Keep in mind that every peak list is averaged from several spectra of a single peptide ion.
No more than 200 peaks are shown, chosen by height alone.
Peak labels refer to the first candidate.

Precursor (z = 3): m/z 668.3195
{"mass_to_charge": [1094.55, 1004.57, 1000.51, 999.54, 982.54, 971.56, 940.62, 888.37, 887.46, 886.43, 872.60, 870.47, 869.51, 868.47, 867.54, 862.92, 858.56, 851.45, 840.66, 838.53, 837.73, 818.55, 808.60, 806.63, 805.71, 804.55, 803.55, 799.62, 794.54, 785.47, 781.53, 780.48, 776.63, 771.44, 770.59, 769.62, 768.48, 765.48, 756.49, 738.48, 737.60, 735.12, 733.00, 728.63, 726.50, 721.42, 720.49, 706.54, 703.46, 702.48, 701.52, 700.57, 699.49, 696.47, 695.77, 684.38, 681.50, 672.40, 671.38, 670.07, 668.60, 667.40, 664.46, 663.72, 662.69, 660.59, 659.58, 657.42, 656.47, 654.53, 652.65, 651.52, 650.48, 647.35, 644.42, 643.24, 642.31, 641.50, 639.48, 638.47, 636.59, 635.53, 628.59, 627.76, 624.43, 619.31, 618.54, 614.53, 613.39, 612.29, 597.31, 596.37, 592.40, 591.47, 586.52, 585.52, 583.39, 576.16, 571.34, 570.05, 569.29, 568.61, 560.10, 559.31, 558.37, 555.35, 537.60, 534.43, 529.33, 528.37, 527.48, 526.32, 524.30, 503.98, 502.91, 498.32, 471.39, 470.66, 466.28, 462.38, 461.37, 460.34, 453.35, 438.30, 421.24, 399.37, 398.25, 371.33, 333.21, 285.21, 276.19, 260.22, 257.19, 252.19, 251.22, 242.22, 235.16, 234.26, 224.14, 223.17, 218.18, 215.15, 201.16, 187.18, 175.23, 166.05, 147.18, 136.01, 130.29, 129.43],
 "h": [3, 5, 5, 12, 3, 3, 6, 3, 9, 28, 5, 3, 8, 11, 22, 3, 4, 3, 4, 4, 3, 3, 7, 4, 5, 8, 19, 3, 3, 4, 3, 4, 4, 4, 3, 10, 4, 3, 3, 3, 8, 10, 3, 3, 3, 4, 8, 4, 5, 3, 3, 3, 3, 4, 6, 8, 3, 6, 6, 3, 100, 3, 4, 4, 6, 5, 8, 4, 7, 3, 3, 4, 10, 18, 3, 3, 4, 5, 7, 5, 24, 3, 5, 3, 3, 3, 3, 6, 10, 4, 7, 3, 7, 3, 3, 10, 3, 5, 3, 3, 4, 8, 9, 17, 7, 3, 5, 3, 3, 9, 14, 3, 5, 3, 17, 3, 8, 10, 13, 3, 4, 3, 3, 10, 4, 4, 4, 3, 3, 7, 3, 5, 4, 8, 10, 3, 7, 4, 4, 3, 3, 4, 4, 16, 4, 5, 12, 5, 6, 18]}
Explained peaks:
- 147.18: y1
- 187.18: a2
- 215.15: b2
- 242.22: y2-18
- 260.22: y2
- 371.33: y3-17
- 466.28: b4
- 502.91: y8^2+
- 559.31: y9^2+ or y14^3+
- 592.40: y5
- 596.37: b5-17
- 613.39: b5
- 684.38: b6
- 702.48: y6-18
- 703.46: y6-17
- 706.54: b12^2+
- 720.49: y6
- 721.42: y6 M+1
- 735.12: b13^2+
- 769.62: y13^2+
- 771.44: b7
- 808.60: b14^2+
- 867.54: y7
- 872.60: b15^2+
- 886.43: b8
- 887.46: b8 M+1
- 999.54: b9
- 1000.51: b9 M+1
- 1004.57: y8
Suggested sequence: DVNHFASDIHFQGM[Oxidation]QLK 0.99
Formula: C88H131N25O27S
Share of listed intensity explained: 27%
Cleavages seen: 14 of 16
Residues the ladder does not order: D1-V2, N3-H4

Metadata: Derived from Zea mays. Peptide fragmentation: HCD. Expect fragment mass errors of up to 0.5 m/z.